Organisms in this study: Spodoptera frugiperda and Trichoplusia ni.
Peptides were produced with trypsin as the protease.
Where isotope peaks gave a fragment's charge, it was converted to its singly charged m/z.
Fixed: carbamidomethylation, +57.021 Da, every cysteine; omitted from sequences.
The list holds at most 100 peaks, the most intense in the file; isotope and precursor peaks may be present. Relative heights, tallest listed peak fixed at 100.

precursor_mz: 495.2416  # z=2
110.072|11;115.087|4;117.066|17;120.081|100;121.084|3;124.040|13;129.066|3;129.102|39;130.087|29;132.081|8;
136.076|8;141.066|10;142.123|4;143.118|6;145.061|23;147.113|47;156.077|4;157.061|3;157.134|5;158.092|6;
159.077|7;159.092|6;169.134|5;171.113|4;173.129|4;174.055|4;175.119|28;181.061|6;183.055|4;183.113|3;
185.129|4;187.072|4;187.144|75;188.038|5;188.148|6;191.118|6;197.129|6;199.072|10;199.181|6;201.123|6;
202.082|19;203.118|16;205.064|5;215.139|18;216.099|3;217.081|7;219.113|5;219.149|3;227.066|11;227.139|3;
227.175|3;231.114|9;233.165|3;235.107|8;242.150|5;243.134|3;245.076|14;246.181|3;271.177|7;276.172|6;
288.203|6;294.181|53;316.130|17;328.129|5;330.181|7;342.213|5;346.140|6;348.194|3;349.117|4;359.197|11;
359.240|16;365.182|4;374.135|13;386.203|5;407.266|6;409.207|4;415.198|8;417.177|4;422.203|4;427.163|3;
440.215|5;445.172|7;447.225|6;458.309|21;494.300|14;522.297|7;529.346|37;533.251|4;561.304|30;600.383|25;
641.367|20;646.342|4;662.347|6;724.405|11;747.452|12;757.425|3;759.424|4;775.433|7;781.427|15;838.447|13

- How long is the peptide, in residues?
  It has 9 residues.

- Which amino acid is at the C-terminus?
  It is lysine (K).

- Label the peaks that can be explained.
  a2+ = 117.07, Imm-F = 120.08, Imm-F isotope = 121.08, y1-H2O+ = 129.10, y1-NH3+ = 130.09, b2+ = 145.06, y1+ = 147.11, b3+ = 202.08, y2-H2O+ = 276.17, y2+ = 294.18, internal FSI-H2O = 330.18, internal FSI = 348.19, b4+ = 349.12, y3+ = 407.27, y5+ = 641.37, y6-CH4SO+ = 724.41, y7-CH4SO+ = 781.43, y8-CH4SO+ = 838.45

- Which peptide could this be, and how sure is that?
  SGGM(+15.99)FSIFK [near certain]

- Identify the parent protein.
  SFRICE_011777 (SFRICE_011777, A0A2H1VZ60, Spodoptera frugiperda), residues 292 to 300; the same sequence is also encoded elsewhere (other genes: 2).

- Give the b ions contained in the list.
  b2, b3 and b4.